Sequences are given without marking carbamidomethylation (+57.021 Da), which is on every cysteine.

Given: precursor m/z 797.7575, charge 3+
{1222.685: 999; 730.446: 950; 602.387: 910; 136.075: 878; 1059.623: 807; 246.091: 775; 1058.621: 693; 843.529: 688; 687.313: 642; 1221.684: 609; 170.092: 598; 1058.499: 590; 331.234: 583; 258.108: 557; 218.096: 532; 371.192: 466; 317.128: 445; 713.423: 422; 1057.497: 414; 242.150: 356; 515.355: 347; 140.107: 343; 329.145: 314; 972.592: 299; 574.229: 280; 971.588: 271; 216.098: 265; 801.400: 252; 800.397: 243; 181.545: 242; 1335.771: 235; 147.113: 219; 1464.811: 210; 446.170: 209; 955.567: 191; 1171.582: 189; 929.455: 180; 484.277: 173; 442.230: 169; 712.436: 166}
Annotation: 147.113 is y1, 331.234 is y2, 515.355 is y3, 602.387 is y4, 730.446 is y5, 843.529 is y6, 971.588 is y7, 1058.621 is y8, 1221.684 is y9, 246.091 is b2, 317.128 is b3, 446.170 is b4, 574.229 is b5, 687.313 is b6, 800.397 is b7, 1057.497 is b9, 712.436 is y5-H2O, 713.423 is y5-NH3, 218.096 is a2, 216.098 is internal SQ, 242.150 is internal QI, 258.108 is internal EQ, 329.145 is internal AEQ, 371.192 is internal EQI, 442.230 is internal AEQI, 484.277 is internal EQII, 136.075 is Imm-Y, 801.400 is b7 iso1, 972.592 is y7 iso1, 1059.623 is y8 iso1
Best match: NMAEQIIQEIYSQIQSK(prop)K(prop)K, probability 90%
PTMs: propionylation on K17 and propionylation on K18
Formula: C105H175N27O34S
Monoisotopic mass: 2390.2515 Da
Intensity explained: 79%
Cleavages seen: 16 of 18
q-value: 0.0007
From protein: Transketolase (TKT, P29401)
Location: 265-283
Observed mass: 2390.251 Da

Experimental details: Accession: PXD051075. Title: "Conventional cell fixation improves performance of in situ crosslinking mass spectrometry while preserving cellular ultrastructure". The study's record names Escherichia coli and Homo sapiens. Digestion: trypsin. For these measurements the instrument was Orbitrap Eclipse and fragmentation was done by HCD.